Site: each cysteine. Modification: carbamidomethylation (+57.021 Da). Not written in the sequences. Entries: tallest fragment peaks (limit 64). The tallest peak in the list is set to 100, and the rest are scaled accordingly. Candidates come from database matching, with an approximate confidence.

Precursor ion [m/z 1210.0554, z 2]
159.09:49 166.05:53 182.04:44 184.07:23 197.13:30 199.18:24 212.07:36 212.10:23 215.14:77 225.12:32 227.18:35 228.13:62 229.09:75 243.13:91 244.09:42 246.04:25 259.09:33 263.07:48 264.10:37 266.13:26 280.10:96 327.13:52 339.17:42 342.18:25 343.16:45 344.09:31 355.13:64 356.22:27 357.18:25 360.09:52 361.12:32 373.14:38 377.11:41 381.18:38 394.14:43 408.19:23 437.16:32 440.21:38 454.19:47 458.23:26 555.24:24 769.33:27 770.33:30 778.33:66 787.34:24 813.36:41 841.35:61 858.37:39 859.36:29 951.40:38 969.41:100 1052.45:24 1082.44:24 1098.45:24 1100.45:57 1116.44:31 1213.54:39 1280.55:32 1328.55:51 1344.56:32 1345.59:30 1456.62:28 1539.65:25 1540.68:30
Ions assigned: 166.05 y(1) | 280.10 y(2) | 394.14 y(3) | 259.09 b(2) | 373.14 b(3) | 841.35 b(7) | 969.41 b(8) | 1100.45 b(9) | 1213.54 b(10) | 1328.55 b(11) | 1456.62 b(12) | 263.07 y(2)-NH3 | 377.11 y(3)-NH3 | 355.13 b(3)-H2O | 555.24 b(5)-H2O | 951.40 b(8)-H2O | 1082.44 b(9)-H2O | 1539.65 b(13)-H2O | 770.33 b(13)-H2O++ | 813.36 a(7) | 339.17 int. ENL-H2O | 342.18 int. LNN | 356.22 int. LLE | 357.18 int. ENL | 458.23 int. LDQT
What it could be:
1) EENLSMHQMLDQTLLELNNM(ox), 0.99
PTMs: oxidation on M20; Formula: C99H163N27O37S3; Precursor mass error: +4.0 ppm; Explained intensity: 42%; Backbone bonds with an ion: 11 of 19; Precursor neutral mass: 2418.096 Da; Order taken from the database: L4-H7, T13-L17

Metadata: Origin (species): Homo sapiens. Conditions of this sample: strain: MDA-MB-468; material: cell lysate; extract: anti-Flag immunopurification, on-bead digest. Peptides were produced with trypsin as the protease. Instrument used: Q Exactive Plus. Fragmentation used: HCD.